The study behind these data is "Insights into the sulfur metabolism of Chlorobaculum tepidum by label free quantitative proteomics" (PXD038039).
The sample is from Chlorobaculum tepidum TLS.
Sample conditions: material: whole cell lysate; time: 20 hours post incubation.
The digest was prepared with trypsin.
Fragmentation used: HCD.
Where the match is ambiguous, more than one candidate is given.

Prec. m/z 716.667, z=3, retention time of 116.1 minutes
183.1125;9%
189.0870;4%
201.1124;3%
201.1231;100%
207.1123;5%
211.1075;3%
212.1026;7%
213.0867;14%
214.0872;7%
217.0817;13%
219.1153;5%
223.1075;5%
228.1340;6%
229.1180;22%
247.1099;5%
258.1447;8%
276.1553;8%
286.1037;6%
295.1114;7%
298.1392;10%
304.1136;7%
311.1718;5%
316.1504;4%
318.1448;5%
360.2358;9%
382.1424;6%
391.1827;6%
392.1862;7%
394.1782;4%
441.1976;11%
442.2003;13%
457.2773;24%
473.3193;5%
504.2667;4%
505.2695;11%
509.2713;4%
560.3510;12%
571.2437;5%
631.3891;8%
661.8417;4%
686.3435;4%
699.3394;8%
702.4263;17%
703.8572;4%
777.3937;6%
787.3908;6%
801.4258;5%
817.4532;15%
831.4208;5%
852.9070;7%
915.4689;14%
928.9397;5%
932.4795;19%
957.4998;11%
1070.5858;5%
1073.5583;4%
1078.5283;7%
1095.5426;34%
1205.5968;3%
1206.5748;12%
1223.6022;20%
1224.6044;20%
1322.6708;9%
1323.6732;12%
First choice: DLSESFM(+15.99)VQYDDAASIGKR
Confidence in the match: 99%
Competing matches: none close
Mods: oxidation on M7 | Share of listed intensity explained: 63% | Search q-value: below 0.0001 | Protein: Glycine--tRNA ligase (glyQS, Q8KAB1) | Position in protein: 400-418 | Order not fixed by the main ion series: D1-L2, E4-M7, G17-R19
Peak assignments:
189.0870 → internal SE-CO
201.1231 → a2
211.1075 → b2-H2O
217.0817 → internal SE
219.1153 → internal M(+15.99)V-CO
228.1340 → internal VQ
229.1180 → b2
247.1099 → internal M(+15.99)V
258.1447 → internal SIG
286.1037 → internal SES-H2O
295.1114 → internal FM(+15.99)
298.1392 → b3-H2O
304.1136 → internal SES
316.1504 → b3
360.2358 → y3
382.1424 → internal SFM(+15.99)
394.1782 → internal FM(+15.99)V
473.3193 → y4
560.3510 → y5
631.3891 → y6
661.8417 → y12^2
702.4263 → y7
817.4532 → y8
932.4795 → y9
1095.5426 → y10
1205.5968 → y11-H2O
1206.5748 → y11-NH3
1223.6022 → y11
1224.6044 → y11 isotope
1322.6708 → y12
1323.6732 → y12 isotope
Another precursor seems to contribute: KLVMAGSNNYLGLTNDPNVK [z=3] - y4 457.2773, y6 686.3435, y7 787.3908, b8 801.4258, b9 915.4689, y9 957.4998, y10 1070.5858, b10 1078.5283